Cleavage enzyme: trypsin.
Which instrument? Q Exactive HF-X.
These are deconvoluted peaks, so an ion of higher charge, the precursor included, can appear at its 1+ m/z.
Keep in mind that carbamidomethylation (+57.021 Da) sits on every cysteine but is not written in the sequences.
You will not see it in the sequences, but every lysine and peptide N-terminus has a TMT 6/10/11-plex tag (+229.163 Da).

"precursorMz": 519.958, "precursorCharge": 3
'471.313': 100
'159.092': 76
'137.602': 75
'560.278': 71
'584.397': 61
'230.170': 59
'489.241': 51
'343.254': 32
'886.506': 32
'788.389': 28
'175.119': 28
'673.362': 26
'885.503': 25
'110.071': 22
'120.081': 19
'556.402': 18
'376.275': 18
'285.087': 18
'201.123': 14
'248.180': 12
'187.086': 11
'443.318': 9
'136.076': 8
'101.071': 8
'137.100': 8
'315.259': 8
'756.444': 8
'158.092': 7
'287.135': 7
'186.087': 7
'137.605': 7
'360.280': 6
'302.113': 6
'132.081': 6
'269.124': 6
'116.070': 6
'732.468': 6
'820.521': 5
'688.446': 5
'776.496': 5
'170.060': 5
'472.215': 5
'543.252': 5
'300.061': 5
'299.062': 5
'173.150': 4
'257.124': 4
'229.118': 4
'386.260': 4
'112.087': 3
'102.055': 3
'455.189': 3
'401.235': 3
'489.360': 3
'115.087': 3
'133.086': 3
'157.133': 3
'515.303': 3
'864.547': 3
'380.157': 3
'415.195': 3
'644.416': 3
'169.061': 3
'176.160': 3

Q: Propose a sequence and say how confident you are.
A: LQLWDIAGQER, 99%

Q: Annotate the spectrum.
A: 101.071 imm(Q), 102.055 imm(E), 112.087 imm(R-NH3), 158.092 y1-NH3, 159.092 imm(W), 175.119 y1, 186.087 internal GQ, 201.123 internal DI-CO, 229.118 internal DI, 230.170 intact tag, 257.124 internal AGQ, 287.135 y2-NH3, 302.113 internal WD, 315.259 a1, 343.254 b1, 415.195 y3-NH3, 443.318 a2, 471.313 b2, 472.215 y4-NH3, 489.241 y4, 543.252 y5-NH3, 556.402 a3, 560.278 y5, 584.397 b3, 673.362 y6, 788.389 y7, 885.503 b5

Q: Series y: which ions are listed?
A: y1, y4, y5, y6 and y7.

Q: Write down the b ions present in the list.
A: b1, b2, b3 and b5.

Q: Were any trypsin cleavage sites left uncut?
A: No missed cleavages.